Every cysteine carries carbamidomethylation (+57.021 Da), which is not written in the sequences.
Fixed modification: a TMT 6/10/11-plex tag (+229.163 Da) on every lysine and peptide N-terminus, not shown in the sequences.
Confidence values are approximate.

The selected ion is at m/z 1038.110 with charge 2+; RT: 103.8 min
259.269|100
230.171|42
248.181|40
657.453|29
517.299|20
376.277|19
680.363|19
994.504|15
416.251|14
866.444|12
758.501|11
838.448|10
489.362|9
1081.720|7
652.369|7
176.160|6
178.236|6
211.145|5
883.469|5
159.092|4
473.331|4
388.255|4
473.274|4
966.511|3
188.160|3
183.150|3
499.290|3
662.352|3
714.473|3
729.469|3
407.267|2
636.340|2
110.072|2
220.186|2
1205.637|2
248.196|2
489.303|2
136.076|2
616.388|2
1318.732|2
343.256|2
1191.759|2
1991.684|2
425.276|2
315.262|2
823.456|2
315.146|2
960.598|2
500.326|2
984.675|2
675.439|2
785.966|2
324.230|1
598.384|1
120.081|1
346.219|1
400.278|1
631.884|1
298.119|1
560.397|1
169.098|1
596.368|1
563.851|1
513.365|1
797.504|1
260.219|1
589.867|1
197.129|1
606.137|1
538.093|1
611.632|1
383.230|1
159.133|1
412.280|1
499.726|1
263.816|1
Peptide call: WTYWQPLITPALK [0.99]
Elemental formula: C97[13C]8H157N19[15N]2O22; Calculated mass: 2074.2021 Da; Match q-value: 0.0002; From protein: Uncharacterized protein YjcH (yjcH, O31630); Location: 225-237; Organism: Bacillus subtilis; Order not shown by the fragments: none
Ion assignments:
- intact tag, 230.171
- y4, 657.453
- b2, 517.299
- y1, 376.277
- b3, 680.363
- b5, 994.504
- b1, 416.251
- b4, 866.444
- y5, 758.501
- a4, 838.448
- y2, 489.362
- y8, 1081.720
- a3, 652.369
- immonium W, 159.092
- a1, 388.255
- a5, 966.511
- b2-H2O, 499.290
- b3-H2O, 662.352
- a2, 489.303
- immonium Y, 136.076
- int(PLIT), 425.276
- y7, 984.675
- int(PLI), 324.230
- y3, 560.397
- int(ITPA), 383.230

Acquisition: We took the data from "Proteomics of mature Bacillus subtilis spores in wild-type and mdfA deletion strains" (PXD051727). Taxonomy: Bacillus subtilis PY79. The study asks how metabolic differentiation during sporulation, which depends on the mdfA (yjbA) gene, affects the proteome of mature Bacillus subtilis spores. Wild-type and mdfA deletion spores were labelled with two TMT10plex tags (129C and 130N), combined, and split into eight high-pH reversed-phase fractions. Sample details: strain: PY79; material: mature spores; extract: high pH reversed-phase peptide fraction; fraction: 8. Protease: trypsin. Measurements were performed with Orbitrap Fusion as the instrument.